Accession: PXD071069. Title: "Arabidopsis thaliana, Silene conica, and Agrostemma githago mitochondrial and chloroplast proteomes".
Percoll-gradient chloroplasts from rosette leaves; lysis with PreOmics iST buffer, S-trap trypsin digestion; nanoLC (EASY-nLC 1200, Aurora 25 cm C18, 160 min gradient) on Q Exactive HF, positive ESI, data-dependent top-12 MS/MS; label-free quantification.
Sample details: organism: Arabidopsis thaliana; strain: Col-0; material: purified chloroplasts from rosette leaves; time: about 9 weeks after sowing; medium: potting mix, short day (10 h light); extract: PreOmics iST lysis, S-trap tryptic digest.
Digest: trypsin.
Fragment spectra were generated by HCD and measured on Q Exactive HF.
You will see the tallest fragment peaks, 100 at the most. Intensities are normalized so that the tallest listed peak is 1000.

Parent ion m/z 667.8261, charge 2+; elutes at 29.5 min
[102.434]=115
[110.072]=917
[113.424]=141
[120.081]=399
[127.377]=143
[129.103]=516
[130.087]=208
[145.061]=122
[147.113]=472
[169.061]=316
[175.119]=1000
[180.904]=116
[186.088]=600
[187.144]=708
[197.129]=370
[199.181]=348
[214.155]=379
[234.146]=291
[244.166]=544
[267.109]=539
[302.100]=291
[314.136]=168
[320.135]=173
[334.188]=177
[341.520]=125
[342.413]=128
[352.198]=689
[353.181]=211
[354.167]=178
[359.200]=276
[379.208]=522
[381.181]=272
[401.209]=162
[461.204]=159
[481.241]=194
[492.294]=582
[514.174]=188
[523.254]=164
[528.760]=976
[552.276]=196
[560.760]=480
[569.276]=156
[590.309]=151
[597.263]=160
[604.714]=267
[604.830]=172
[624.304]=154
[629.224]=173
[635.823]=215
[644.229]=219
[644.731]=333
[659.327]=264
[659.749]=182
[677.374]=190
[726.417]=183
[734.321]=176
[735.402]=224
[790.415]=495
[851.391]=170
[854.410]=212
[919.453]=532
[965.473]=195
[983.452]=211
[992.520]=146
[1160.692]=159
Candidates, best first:
  TIHEALM(+15.99)AAM(+15.99)SK, probability 99%
Mods: oxidation on M7 and oxidation on M10
Formula: C55H95N15O19S2
Precursor error: +0.5 ppm
Matched intensity: 43%
Backbone bonds with an ion: 8 of 11
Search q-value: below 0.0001
Precursor neutral mass: 1333.638 Da
Order taken from the database: T1-I2, L6-M7
Annotated peaks: 147.113 y1 | 234.146 y2 | 381.181 y3 | 523.254 y5 | 854.410 y8 | 983.452 y9 | 560.760 y10^2+ | 352.198 b3 | 481.241 b4 | 552.276 b5 | 129.103 y1-18 | 130.087 y1-17 | 790.415 y8-64 | 919.453 y9-64 | 528.760 y10-64^2+ | 197.129 b2-18 | 334.188 b3-18 | 187.144 a2 | 635.823 precursor-64^2+ | 461.204 internal-EALM(+15.99) | 110.072 Imm-H